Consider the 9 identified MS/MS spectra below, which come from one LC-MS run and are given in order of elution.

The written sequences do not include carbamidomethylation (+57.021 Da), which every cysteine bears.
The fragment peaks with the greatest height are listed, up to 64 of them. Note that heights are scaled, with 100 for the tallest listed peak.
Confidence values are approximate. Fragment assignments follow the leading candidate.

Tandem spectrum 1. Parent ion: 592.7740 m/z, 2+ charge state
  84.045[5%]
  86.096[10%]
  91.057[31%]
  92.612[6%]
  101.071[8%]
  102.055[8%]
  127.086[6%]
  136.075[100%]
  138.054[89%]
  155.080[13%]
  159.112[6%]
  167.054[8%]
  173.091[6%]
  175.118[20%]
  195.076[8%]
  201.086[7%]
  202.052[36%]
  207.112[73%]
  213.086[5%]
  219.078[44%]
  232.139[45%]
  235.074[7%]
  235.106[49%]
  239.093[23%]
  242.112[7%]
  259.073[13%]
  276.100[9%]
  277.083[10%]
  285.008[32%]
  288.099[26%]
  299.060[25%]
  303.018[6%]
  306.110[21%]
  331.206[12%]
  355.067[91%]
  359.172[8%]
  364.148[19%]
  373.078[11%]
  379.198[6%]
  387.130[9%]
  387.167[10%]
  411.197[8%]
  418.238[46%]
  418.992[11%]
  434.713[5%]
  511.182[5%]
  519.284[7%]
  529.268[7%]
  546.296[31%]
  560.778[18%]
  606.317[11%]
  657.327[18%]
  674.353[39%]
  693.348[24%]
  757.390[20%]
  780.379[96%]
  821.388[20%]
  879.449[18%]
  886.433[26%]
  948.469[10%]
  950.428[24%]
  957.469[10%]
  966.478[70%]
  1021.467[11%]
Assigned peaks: 84.045: imm. E-H2O, 101.071: imm. Q, 102.055: imm. E, 136.075: imm. Y, 175.118: y1, 207.112: a2, 232.139: y2, 235.106: b2, 331.206: y3, 364.148: b3, 379.198: y7-CH4SO^2, 411.197: y7^2, 418.238: y4, 511.182: b4, 529.268: y5-NH3, 546.296: y5, 657.327: y6-NH3, 674.353: y6, 757.390: y7-CH4SO, 821.388: y7, 886.433: y8-CH4SO, 950.428: y8, 957.469: y9-CH4SO, 1021.467: y9
Best candidate: YAEM(+15.99)QQSVGR - 99%
Neutral mass: 1183.533 Da

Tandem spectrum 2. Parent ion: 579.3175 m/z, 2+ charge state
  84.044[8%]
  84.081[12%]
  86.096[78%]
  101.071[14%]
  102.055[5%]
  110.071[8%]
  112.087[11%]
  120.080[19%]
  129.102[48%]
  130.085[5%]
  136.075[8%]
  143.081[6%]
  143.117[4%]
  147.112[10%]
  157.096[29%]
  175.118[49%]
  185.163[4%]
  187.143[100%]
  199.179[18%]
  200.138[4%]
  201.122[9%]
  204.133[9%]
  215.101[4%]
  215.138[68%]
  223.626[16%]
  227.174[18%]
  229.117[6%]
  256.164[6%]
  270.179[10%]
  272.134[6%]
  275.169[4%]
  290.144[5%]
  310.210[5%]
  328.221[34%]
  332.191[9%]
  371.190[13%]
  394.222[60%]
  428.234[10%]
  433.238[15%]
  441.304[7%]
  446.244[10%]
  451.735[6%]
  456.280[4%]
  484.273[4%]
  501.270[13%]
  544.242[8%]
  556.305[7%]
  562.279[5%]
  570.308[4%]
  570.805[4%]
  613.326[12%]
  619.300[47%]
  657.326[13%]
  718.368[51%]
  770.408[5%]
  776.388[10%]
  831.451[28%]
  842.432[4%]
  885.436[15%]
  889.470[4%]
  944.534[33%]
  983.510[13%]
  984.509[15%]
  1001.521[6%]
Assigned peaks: 86.096: imm. L/I, 112.087: imm. R-NH3, 129.102: a2, 157.096: b2, 175.118: y1, 256.164: b3, 272.134: y2-H2O, 290.144: y2, 371.190: b4, 394.222: y6^2, 428.234: y3-H2O, 446.244: y3, 451.735: y7^2, 456.280: a5, 484.273: b5, 501.270: y8^2, 544.242: y4-NH3, 570.308: prec-H2O^2, 570.805: prec-NH3^2, 657.326: y5-NH3, 770.408: y6-NH3, 885.436: y7-NH3, 983.510: b9, 984.509: y8-NH3
Best candidate: GVVDILDRDR - 99%
Neutral mass: 1156.620 Da
Likely co-fragmented peptide: TILLVGETGAGK, charge 2, m/z 579.84; its peaks: 147.112: y1, 204.133: y2, 215.138: b2, 275.169: y3, 328.221: b3, 332.191: y4, 433.238: y5, 441.304: b4, 562.279: y6, 619.300: y7, 718.368: y8, 831.451: y9, 944.534: y10

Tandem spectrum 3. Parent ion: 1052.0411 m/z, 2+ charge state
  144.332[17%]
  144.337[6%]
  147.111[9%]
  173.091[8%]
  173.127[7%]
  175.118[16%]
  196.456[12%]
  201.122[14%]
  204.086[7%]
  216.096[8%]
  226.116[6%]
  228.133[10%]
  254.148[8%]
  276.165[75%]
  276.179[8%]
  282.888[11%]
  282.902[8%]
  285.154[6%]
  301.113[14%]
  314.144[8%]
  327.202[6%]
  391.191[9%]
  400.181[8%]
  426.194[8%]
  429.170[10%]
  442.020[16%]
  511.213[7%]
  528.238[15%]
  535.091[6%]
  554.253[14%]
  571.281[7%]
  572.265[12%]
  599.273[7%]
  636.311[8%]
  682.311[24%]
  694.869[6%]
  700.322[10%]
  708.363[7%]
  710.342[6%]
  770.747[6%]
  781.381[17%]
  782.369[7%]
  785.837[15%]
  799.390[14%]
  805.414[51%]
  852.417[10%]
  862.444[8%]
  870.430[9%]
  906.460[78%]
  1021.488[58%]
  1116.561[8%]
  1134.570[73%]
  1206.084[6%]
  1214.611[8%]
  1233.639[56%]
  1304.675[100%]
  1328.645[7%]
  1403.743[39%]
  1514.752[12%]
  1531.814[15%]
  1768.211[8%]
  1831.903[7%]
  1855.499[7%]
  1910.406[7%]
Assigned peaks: 173.091: b2, 173.127: TV-CO internal, 175.118: y1, 201.122: TV internal, 228.133: QV internal, 254.148: b3-H2O, 276.165: y2, 301.113: DGQ internal, 314.144: GQQ internal, 391.191: y3, 400.181: VDGQ internal, 426.194: b5-H2O, 429.170: DGQQ internal, 554.253: b6-H2O, 572.265: b6, 682.311: b7-H2O, 700.322: b7, 708.363: y6, 781.381: b8-H2O, 782.369: b8-NH3, 799.390: b8, 805.414: y7, 852.417: b9-H2O, 870.430: b9, 906.460: y8, 1021.488: y9, 1116.561: y10-H2O, 1134.570: y10, 1233.639: y11, 1304.675: y12, 1403.743: y13, 1531.814: y14, 1831.903: y17
Best candidate: ATVDGQQVAVIDTPGLFDTR - 99%
Neutral mass: 2102.068 Da

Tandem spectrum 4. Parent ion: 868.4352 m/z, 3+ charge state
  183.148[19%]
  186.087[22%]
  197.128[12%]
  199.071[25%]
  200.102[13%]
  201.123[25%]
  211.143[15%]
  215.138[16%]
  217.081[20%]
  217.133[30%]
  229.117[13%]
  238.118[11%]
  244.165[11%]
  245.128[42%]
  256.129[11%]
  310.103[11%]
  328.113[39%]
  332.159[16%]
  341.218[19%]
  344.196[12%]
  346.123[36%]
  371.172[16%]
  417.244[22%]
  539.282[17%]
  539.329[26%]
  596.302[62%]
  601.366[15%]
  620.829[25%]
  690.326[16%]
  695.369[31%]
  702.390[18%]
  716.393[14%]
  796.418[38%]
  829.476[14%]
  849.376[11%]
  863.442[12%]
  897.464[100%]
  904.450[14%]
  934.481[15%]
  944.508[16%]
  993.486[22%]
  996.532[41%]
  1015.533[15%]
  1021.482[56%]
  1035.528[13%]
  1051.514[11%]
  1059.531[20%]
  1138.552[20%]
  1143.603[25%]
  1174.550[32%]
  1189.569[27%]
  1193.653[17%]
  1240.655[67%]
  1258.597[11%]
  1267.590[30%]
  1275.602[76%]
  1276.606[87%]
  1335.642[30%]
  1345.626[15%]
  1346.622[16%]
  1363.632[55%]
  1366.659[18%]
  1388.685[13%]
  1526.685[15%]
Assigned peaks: 186.087: b2, 201.123: VT internal, 217.133: FP-CO internal, 238.118: PAS-H2O internal, 245.128: FP internal, 256.129: PAS internal, 332.159: PSF internal, 344.196: PFV internal, 539.282: y5, 596.302: y6, 620.829: y12^2, 690.326: b6, 695.369: y7, 796.418: y8, 897.464: y9, 993.486: a9, 996.532: y10, 1021.482: b9, 1035.528: y20^2, 1143.603: y11, 1189.569: b11, 1240.655: y12, 1258.597: b12-H2O, 1276.606: b12, 1335.642: a13, 1345.626: b13-H2O, 1346.622: b13-H2O M+1, 1363.632: b13
Best candidate: GQNSFRPSFPASSPFVTTVGGTSFK - 99%
Neutral mass: 2602.284 Da

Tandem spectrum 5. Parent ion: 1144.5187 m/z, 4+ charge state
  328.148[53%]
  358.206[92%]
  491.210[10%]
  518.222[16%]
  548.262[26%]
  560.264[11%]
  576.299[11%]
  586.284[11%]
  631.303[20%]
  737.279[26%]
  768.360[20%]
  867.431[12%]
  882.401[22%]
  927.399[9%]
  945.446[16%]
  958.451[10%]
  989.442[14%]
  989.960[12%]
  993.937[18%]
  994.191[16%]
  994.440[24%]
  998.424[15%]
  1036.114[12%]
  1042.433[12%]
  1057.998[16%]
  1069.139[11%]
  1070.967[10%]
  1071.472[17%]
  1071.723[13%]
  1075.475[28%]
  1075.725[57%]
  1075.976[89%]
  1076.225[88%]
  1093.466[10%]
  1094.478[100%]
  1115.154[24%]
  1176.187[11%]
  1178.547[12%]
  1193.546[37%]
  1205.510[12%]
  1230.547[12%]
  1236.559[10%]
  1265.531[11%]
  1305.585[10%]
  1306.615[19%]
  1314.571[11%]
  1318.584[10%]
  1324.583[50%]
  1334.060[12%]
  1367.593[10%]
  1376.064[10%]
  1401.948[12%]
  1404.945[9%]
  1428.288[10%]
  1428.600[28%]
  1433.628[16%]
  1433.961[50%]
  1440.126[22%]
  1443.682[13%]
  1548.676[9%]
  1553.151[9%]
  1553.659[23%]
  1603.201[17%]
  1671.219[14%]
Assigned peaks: 328.148: PTE internal, 358.206: y3, 518.222: PGEYA internal, 560.264: y5, 586.284: b5-H2O, 631.303: y6, 768.360: y7, 882.401: y8, 945.446: y17^2, 1075.475: y38^4, 1075.725: y38^4 M+1, 1075.976: y38^4 M+2, 1076.225: y38^4 M+3, 1094.478: y10, 1178.547: y21^2, 1193.546: y11, 1324.583: y35^3, 1367.593: y36^3, 1433.628: y38^3, 1433.961: y38^3 M+1, 1443.682: y13, 1553.151: y27^2, 1553.659: y27^2 M+1, 1671.219: y29^2
Best candidate: YLPTEPGEYAIHVTCDEEDIEHSPFMAHIVPDNHASDPNK - 90%
Neutral mass: 4574.046 Da

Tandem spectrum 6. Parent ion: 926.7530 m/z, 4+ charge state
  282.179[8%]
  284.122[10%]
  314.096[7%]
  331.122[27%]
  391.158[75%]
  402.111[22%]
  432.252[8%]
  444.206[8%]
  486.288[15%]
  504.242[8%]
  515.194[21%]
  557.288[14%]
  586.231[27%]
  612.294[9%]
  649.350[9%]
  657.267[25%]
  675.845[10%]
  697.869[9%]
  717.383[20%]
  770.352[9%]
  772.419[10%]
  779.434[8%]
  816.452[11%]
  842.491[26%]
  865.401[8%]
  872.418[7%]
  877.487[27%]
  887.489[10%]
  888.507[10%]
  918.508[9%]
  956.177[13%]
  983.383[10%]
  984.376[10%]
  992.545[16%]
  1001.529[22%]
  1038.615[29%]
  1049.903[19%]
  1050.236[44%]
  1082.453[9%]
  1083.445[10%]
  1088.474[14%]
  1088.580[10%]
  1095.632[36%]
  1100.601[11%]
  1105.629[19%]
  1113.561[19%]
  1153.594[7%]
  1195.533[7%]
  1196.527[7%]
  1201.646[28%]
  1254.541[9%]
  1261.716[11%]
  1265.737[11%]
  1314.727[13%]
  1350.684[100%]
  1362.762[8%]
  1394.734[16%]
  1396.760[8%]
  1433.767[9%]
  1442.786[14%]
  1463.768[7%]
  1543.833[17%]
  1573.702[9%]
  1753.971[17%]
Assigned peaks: 282.179: PAL internal, 284.122: DPA internal, 331.122: SQD internal, 432.252: y3, 444.206: LSQD internal, 557.288: b5, 649.350: y12-NH3^2, 717.383: y6, 772.419: y15^2, 816.452: y7, 877.487: y17^2, 887.489: y8, 956.177: y26^3, 1001.529: y9, 1049.903: y29^3, 1050.236: y29^3 M+1, 1100.601: y10, 1201.646: y11, 1314.727: y12, 1433.767: b13, 1442.786: y14, 1543.833: y15, 1753.971: y17
Best candidate: ILSQDPALPNDRLFEIQPITGAITVNAVGLDREK - 90%
Neutral mass: 3702.983 Da

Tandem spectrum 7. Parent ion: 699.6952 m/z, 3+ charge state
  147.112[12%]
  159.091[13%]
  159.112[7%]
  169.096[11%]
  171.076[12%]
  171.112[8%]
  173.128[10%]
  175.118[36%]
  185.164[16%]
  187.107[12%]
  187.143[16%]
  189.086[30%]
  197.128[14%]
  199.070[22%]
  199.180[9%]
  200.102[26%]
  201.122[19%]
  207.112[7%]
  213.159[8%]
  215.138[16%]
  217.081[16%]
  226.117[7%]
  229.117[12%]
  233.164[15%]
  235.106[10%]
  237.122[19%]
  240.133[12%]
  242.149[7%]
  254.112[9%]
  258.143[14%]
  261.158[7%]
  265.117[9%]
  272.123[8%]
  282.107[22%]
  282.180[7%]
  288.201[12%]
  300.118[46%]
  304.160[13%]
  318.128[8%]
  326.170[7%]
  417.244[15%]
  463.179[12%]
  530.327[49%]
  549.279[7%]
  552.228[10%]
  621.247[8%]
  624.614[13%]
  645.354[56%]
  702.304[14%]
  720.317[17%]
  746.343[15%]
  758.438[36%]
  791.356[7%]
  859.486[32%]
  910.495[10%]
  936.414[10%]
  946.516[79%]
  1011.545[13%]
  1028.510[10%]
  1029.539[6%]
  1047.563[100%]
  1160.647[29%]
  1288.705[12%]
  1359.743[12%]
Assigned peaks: 159.112: SV-CO internal, 169.096: SV-H2O internal, 171.112: VA internal, 175.118: y1, 187.107: SV internal, 187.143: IT-CO internal, 189.086: a2, 197.128: IT-H2O internal, 199.070: b2-H2O, 200.102: AQ internal, 201.122: LD-CO internal, 207.112: YA-CO internal, 215.138: IT internal, 217.081: b2, 229.117: LD internal, 235.106: YA internal, 237.122: TY-CO internal, 240.133: ASV-H2O internal, 242.149: QI internal, 258.143: ASV internal, 265.117: TY internal, 300.118: b3-H2O, 304.160: y2, 318.128: b3, 417.244: y3, 463.179: b4-H2O, 530.327: y4, 552.228: b5, 621.247: b6-H2O, 645.354: y5, 720.317: b7-H2O, 758.438: y6, 791.356: b8-H2O, 859.486: y7, 946.516: y8, 1047.563: y9, 1160.647: y10, 1288.705: y11, 1359.743: y12
Best candidate: DTTYASVAQITSTLDLLER - 99%
Neutral mass: 2096.064 Da

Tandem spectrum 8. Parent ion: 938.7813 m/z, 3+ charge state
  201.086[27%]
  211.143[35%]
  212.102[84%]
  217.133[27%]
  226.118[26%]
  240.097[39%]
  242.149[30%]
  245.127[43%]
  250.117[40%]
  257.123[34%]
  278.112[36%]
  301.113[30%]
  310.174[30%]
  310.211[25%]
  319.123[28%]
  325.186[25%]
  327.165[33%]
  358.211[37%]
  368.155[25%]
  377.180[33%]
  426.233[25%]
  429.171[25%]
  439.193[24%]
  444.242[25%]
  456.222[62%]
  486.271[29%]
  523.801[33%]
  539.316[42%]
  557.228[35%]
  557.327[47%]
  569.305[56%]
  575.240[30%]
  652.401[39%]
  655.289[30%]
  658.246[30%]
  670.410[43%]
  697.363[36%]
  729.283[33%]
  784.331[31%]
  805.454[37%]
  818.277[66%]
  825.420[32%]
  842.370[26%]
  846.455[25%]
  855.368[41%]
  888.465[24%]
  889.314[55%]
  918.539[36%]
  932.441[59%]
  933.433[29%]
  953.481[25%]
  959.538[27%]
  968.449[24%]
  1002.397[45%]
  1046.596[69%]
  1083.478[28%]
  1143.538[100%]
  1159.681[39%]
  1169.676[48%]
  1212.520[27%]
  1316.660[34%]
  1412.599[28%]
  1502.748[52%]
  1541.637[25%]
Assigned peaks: 301.113: y3-H2O, 319.123: y3, 325.186: IPN internal, 327.165: b4-H2O, 358.211: PFI internal, 426.233: b5-H2O, 429.171: y4-H2O, 444.242: b5, 456.222: PNPF internal, 486.271: VLIC internal, 539.316: b6-H2O, 557.228: y5-H2O, 557.327: b6, 569.305: PNPFI internal, 575.240: y5, 652.401: b7-H2O, 658.246: PQDGME internal, 670.410: b7, 697.363: PNPFIQ internal, 932.441: y8, 1143.538: y10
Best candidate: GTSVVLICPQDGMEAIPNPFIQQQDG - 90%
Neutral mass: 2813.322 Da
Likely co-fragmented peptide: LAIAHADLLQLLEAEEDLAESEEYK, charge 3, m/z 938.47; its peaks: 310.174: y2, 655.289: y5, 784.331: y6, 805.454: b8, 855.368: y7, 918.539: b9, 968.449: y8, 1046.596: b10, 1083.478: y9, 1159.681: b11, 1212.520: y10, 1412.599: y12, 1541.637: y13

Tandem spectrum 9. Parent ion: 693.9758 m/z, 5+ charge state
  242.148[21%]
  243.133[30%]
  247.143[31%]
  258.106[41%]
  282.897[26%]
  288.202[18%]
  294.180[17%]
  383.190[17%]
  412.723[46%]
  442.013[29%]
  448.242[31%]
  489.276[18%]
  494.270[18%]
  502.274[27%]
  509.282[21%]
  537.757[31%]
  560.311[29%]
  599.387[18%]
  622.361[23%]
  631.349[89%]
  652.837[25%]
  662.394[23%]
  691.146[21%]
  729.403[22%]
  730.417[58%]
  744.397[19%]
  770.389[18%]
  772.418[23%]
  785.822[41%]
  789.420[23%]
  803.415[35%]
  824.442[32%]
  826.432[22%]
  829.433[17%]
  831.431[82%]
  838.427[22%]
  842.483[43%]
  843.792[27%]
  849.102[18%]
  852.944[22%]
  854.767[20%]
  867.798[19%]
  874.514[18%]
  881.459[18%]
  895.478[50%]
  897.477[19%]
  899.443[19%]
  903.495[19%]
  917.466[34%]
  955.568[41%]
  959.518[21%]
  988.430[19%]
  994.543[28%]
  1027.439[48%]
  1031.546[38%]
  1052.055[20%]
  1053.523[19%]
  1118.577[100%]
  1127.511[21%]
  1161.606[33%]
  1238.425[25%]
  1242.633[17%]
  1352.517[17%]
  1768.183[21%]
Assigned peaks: 242.148: AAV internal, 258.106: GEA internal, 294.180: y2, 412.723: b8^2, 448.242: b9^2, 502.274: y4, 509.282: b5, 622.361: b6, 744.397: y6, 824.442: b8, 831.431: y7, 881.459: y26^3, 895.478: b9, 994.543: b10, 1031.546: y9, 1118.577: y10
Best candidate: KHGSVIMAAVGEAIGKIDDLTGALSSLSELHAFK - 90%
Neutral mass: 3464.843 Da

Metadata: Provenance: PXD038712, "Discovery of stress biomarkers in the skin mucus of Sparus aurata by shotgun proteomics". The sample under study is from Sparus aurata. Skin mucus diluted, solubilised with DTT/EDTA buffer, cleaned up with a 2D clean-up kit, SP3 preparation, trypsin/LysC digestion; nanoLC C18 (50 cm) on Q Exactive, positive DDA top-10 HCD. The sample: material: skin mucus; treatment: repeated net-handling. Proteins were digested with trypsin. Measured on Q Exactive.